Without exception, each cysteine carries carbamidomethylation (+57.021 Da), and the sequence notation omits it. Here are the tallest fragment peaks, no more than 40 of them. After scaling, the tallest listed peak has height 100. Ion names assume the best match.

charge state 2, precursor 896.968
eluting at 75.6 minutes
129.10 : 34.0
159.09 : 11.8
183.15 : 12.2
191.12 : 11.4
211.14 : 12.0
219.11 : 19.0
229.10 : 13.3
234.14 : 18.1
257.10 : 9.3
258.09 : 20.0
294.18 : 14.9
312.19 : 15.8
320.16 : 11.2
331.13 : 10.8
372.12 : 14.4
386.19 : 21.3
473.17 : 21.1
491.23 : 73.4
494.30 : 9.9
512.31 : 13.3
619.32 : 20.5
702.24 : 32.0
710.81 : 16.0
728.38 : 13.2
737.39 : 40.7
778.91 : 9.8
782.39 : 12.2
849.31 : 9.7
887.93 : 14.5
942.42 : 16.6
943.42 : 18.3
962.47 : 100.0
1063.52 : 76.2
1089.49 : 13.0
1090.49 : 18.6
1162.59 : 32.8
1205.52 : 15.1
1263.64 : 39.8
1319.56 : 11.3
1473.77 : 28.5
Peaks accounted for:
ion	m/z
y8	962.47
y9	1063.52
y10	1162.59
y11	1263.64
y13	1473.77
y13(2+)	737.39
b2	219.11
b3	320.16
y13-H2O(2+)	728.38
y14-H2O(2+)	778.91
a2	191.12
internal PL-CO	183.15
internal PL	211.14
internal TPL-H2O	294.18
internal TPL	312.19
internal PLTVT	512.31
Peptide call: AFTPLTVTPQGEYNVR [0.90]
Precursor neutral mass: 1791.921 Da
Order taken from the database: A1-F2, P4-L5, P9-R16

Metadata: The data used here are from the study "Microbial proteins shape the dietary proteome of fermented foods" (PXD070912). The sample: material: tempeh; extract: SDS lysate, S-Trap tryptic peptides. The digesting enzyme was trypsin. Acquisition details: instrument Orbitrap Exploris 480, fragmentation HCD.